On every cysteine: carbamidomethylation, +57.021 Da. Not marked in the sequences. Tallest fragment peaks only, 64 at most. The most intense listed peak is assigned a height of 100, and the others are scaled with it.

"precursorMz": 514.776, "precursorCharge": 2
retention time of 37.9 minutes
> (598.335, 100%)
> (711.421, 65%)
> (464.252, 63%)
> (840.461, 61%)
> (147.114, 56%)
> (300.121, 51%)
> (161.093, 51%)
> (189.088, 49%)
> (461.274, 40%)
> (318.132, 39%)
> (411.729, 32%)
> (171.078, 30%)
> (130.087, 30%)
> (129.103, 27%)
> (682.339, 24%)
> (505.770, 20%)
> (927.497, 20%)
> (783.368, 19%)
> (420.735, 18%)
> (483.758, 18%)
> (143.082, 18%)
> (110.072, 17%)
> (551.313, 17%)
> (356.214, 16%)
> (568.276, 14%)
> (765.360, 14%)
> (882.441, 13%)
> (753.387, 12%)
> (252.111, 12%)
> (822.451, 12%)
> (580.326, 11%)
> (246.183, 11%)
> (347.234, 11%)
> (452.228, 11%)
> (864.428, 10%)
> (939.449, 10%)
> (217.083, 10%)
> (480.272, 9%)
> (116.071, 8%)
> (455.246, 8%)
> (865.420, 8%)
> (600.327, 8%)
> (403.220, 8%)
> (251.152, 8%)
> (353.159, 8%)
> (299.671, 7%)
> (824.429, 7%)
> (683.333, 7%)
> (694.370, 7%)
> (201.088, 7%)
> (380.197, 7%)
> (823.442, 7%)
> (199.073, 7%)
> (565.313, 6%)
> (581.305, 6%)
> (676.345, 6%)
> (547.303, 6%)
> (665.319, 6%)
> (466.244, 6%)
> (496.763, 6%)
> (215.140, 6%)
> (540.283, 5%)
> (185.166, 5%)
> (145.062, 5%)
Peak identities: y1 +K at 147.114; y2 +V at 246.183; y3 +T at 347.234; y4 +N at 461.274; y5 +H at 598.335; y5++ at 299.671; y6 +I at 711.421; y6++ at 356.214; y7 +E at 840.461; y7++ at 420.735; y8 +S at 927.497; y8++ at 464.252; b2 +TS at 189.088; b3 +E at 318.132; b5 +IH at 568.276; b7 +NT at 783.368; b8 +V at 882.441; y1-H2O at 129.103; y1-NH3 at 130.087; y5-H2O at 580.326; y5-NH3 at 581.305; y7-H2O at 822.451; y7-NH3 at 823.442; y7-H2O++ at 411.729; y8-H2O++ at 455.246; b2-H2O at 171.078; b3-H2O at 300.121; b7-H2O at 765.360; b8-H2O at 864.428; a2 at 161.093; a5 at 540.283; p-H2O++ at 505.770; int(SE-H2O) at 199.073; int(SE) at 217.083; int(IH) at 251.152; int(HN) at 252.111; int(HNT) at 353.159; int(EIH) at 380.197; int(HNTV) at 452.228; int(IHNT) at 466.244; immonium H at 110.072
Peptide: TSEIHNTVK [secure]
Mods: none
Formula: C43H73N13O16
Calculated monoisotopic mass: 1027.5298 Da
Backbone bonds with an ion: 8 of 8
Protein: Centromere/kinetochore protein zw10 homolog (ZW10, O43264)
Residues: 416-424
Organism: Homo sapiens
Residues the ladder does not order: none

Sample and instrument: The sample was taken from Homo sapiens. Method used for fragmentation: HCD.